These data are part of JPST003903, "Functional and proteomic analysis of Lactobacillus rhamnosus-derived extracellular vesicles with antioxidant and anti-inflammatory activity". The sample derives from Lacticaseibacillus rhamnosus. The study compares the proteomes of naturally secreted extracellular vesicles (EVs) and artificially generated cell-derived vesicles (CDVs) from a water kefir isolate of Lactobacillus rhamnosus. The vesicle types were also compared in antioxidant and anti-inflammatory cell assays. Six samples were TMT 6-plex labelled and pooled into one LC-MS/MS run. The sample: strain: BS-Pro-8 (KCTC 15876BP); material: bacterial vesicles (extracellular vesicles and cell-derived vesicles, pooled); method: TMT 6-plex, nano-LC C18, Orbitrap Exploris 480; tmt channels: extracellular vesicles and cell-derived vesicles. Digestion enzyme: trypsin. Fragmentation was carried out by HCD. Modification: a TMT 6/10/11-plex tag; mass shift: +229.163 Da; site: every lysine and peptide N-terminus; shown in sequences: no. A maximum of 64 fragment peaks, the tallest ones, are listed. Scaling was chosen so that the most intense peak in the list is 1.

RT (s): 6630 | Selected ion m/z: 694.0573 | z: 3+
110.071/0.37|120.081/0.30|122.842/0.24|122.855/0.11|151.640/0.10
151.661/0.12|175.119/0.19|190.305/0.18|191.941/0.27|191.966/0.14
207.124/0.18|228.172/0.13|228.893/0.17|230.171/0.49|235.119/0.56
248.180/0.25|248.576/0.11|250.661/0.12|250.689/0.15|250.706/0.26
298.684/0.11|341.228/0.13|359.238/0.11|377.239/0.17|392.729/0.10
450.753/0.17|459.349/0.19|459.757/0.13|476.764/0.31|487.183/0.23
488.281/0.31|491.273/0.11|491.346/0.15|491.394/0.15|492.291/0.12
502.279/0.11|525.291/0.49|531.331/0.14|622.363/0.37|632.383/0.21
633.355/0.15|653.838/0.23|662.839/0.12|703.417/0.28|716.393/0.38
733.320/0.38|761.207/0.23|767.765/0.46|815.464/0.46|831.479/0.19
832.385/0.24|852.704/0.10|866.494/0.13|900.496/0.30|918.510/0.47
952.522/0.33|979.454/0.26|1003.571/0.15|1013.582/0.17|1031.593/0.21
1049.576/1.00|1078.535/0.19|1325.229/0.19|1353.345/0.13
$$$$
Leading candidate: TVTTAQSLPHVIDEAIR (99%)
Modified residues: only the fixed ones; Molecular formula: C88[13C]4H155N24[15N]O29; Monoisotopic mass: 2079.1527 Da; Bond coverage: 12 of 16; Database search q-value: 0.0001; Order not shown by the fragments: T1-T3, I12-D13, A15-I16
Assignments: imm. H 110.071 | y1 175.119 | internal PH-CO 207.124 | cleaved tag 230.171 | internal PH 235.119 | y3-H2O 341.228 | y3 359.238 | y8++ 476.764 | y4 488.281 | y9++ 525.291 | b3 531.331 | b4 632.383 | b10++ 633.355 | b5 703.417 | y6 716.393 | y7 815.464 | b6 831.479 | b7-H2O 900.496 | b7 918.510 | y8 952.522 | b8-H2O 1013.582 | b8 1031.593 | y9 1049.576